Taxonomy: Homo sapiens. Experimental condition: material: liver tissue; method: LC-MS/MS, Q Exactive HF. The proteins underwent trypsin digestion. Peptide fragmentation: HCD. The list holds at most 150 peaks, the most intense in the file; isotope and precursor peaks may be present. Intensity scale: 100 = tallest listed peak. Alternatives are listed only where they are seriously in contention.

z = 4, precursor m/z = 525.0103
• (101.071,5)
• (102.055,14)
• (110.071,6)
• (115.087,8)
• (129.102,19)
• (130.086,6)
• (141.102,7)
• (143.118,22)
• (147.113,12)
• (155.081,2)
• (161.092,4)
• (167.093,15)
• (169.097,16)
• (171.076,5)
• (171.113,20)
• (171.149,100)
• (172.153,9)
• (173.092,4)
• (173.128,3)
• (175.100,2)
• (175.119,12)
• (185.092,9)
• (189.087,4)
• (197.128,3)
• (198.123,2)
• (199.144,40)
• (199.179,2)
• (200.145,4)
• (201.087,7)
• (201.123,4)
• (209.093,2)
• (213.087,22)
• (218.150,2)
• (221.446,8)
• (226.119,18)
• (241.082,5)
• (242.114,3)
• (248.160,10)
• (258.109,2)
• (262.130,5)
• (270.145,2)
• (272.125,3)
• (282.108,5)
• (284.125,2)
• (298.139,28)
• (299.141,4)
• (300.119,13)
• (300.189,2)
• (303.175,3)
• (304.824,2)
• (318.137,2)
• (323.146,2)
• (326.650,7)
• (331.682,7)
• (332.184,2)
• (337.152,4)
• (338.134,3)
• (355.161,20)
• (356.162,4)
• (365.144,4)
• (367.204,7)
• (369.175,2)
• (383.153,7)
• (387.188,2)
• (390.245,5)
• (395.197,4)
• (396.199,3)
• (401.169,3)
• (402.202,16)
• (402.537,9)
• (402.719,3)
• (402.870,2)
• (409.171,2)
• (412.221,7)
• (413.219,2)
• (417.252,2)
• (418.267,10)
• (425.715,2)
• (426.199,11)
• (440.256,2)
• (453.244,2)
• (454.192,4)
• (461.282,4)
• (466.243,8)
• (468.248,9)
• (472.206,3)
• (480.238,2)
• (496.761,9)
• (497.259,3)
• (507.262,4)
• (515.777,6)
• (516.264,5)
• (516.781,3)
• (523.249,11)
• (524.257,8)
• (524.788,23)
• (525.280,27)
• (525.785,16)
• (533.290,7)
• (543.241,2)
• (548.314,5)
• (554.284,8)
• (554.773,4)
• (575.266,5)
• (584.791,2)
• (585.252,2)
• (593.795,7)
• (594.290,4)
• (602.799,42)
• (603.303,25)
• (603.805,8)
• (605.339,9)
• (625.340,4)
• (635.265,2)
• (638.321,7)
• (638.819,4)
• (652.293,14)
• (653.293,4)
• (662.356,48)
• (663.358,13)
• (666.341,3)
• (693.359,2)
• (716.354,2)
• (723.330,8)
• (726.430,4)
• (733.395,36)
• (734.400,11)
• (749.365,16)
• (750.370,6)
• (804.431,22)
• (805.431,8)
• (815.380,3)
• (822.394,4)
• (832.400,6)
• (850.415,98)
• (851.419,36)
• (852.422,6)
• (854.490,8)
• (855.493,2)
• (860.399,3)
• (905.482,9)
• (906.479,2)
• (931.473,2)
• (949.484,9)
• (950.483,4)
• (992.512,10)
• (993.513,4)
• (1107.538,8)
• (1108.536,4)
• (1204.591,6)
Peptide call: VAPAEPQEAPDSTAAGGSASKR (99%)
Modifications: none | Elemental formula: C86H141N27O34 | Monoisotopic mass: 2096.0134 Da | Error: -0.6 ppm | Bonds covered: 16 of 21 | Protein: Triokinase/FMN cyclase (TKFC, Q3LXA3) | Neutral mass: 2096.012 Da | Order taken from the database: V1-A2, P3-E5, P6-Q7, S20-K21
Labelled peaks:
101.07,imm(Q)
102.06,imm(E)
143.12,a(2)
171.11,b(2)
175.12,y(1)
282.11,internal PDS-H2O
284.13,internal APD
298.14,internal PAE
299.14,internal PAE isotope
300.12,internal PDS
303.18,y(6)++
331.68,y(7)++
332.18,y(7)++ isotope
337.15,internal EPQ-H2O
355.16,internal EPQ
356.16,internal EPQ isotope
367.20,y(8)++
369.18,internal APAE
390.25,y(3)
401.17,internal PDST
402.20,y(13)+++
402.54,y(13)+++ isotope
402.72,y(9)++
402.87,y(13)+++ 2nd isotope
426.20,internal AEPQ
453.24,y(10)++
461.28,y(4)
468.25,b(5)
472.21,internal PDSTA
496.76,y(11)++
497.26,y(11)++ isotope
523.25,internal PAEPQ
524.26,internal PAEPQ isotope
543.24,internal PDSTAA
548.31,y(5)
593.80,y(13)-H2O++
602.80,y(13)++
603.30,y(13)++ isotope
603.81,y(13)++ 2nd isotope
605.34,y(6)
638.32,y(14)++
638.82,y(14)++ isotope
652.29,internal PAEPQE
653.29,internal PAEPQE isotope
662.36,y(7)
663.36,y(7) isotope
693.36,b(7)
733.40,y(8)
734.40,y(8) isotope
804.43,y(9)
805.43,y(9) isotope
822.39,b(8)
905.48,y(10)
906.48,y(10) isotope
992.51,y(11)
993.51,y(11) isotope
1107.54,y(12)
1108.54,y(12) isotope
1204.59,y(13)